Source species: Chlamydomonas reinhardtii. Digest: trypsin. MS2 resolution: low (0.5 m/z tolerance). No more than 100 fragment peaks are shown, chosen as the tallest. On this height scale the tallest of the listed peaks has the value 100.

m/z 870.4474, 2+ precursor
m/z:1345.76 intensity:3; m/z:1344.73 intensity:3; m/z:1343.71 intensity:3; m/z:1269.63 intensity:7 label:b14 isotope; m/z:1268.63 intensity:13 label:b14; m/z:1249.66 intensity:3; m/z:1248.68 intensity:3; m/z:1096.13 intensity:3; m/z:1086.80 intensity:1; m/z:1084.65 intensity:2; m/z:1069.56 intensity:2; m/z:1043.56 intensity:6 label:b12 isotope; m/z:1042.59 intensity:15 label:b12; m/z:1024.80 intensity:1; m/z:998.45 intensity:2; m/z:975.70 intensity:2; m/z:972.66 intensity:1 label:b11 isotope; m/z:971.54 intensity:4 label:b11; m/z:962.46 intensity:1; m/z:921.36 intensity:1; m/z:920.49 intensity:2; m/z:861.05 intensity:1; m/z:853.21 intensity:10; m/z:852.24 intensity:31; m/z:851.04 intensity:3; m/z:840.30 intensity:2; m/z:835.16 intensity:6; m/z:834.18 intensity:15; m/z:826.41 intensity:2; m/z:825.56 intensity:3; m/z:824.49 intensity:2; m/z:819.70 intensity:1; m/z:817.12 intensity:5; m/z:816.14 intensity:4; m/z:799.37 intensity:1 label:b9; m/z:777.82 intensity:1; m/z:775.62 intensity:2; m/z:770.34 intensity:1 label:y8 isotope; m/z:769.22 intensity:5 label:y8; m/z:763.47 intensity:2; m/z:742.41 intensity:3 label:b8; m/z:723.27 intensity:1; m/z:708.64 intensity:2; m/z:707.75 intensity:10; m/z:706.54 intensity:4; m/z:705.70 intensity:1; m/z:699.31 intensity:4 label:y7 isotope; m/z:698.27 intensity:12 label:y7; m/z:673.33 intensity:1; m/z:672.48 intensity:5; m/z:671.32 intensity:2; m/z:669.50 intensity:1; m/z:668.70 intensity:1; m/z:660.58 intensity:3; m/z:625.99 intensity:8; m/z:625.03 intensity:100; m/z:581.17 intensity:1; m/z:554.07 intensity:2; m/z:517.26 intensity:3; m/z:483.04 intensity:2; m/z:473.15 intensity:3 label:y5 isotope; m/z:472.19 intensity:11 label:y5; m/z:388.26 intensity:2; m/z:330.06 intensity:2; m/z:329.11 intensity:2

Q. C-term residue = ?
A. Alanine (A)

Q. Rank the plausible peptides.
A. RVSVSAAAGTAAPEPPSTA - 99%